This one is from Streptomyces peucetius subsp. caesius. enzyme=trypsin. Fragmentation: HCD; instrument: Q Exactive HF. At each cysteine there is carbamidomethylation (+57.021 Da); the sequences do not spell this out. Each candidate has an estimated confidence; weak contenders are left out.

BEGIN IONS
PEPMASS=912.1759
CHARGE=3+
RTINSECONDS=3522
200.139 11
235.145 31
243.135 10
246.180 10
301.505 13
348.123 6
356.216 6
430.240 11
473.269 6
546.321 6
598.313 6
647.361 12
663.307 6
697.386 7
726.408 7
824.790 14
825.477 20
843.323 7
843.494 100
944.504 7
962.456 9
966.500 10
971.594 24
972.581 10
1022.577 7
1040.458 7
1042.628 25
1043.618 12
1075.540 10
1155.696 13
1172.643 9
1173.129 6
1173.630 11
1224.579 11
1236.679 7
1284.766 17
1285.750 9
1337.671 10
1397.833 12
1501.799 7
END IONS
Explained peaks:
| m/z | ion |
|---|---|
| 246.180 | y2 +VK |
| 546.321 | y6 |
| 647.361 | y7 +T |
| 843.494 | y9 +PV |
| 971.594 | y10 +K |
| 1042.628 | y11 +A |
| 1155.696 | y12 +L |
| 1284.766 | y13 +E |
| 1397.833 | y14 +L |
| 1022.577 | y20(2+) |
| 1172.643 | y23(2+) +GNE |
| 1236.679 | y24(2+) +K |
| 824.790 | y24(3+) |
| 1040.458 | b9 |
| 1224.579 | b11 +LA |
| 1337.671 | b12 +L |
| 825.477 | y9-H2O |
| 430.240 | b4-H2O |
| 235.145 | a2 |
| 200.139 | internal AK |
| 243.135 | internal LE |
| 356.216 | internal LLE |
Best match: YVKGNEAYDLALLELAKPVTGTAAVK (very high)
PTMs: none | Elemental formula: C125H204N30O38 | Theoretical neutral mass: 2733.4953 Da | Precursor mass error: +3.9 ppm | Backbone bonds with an ion: 14 of 25 | Observed mass: 2733.506 Da